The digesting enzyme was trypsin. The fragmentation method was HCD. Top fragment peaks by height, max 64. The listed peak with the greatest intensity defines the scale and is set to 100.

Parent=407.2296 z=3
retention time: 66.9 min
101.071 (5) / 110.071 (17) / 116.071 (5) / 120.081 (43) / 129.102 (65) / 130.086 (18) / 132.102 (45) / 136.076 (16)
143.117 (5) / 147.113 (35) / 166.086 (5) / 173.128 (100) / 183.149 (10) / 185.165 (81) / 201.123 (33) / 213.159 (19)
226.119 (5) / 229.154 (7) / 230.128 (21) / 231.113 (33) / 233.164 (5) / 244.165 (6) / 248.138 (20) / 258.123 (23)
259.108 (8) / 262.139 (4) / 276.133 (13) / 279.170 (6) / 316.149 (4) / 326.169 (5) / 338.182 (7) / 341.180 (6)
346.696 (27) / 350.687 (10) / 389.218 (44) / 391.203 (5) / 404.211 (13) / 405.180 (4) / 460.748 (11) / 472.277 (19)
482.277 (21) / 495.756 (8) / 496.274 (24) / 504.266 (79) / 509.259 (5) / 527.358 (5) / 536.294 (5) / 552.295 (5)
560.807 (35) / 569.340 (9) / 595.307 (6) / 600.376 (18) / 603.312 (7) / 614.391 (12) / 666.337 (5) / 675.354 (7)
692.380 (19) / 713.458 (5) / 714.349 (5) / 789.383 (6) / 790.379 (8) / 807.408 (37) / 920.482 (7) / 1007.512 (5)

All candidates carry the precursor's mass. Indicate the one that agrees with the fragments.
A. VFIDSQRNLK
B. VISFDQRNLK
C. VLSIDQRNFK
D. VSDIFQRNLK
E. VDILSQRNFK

Result: C, VLSIDQRNFK. Matched b and y ion counts: 2 for A, 7 for B, 11 for C, 2 for D and 4 for E.

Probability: 0.99
Annotation: 147.11 [y1]; 692.38 [y5]; 346.70 [y5++]; 807.41 [y6]; 404.21 [y6++]; 920.48 [y7]; 460.75 [y7++]; 1007.51 [y8]; 504.27 [y8++]; 560.81 [y9++]; 213.16 [b2]; 129.10 [y1-H2O]; 130.09 [y1-NH3]; 391.20 [y3-NH3]; 675.35 [y5-NH3]; 338.18 [y5-NH3++]; 790.38 [y6-NH3]; 495.76 [y8-NH3++]; 552.30 [y9-NH3++]; 185.17 [a2]; 173.13 [int(LS-CO)]; 201.12 [int(LS)]; 316.15 [int(SID)]; 101.07 [Imm-Q]; 120.08 [Imm-F]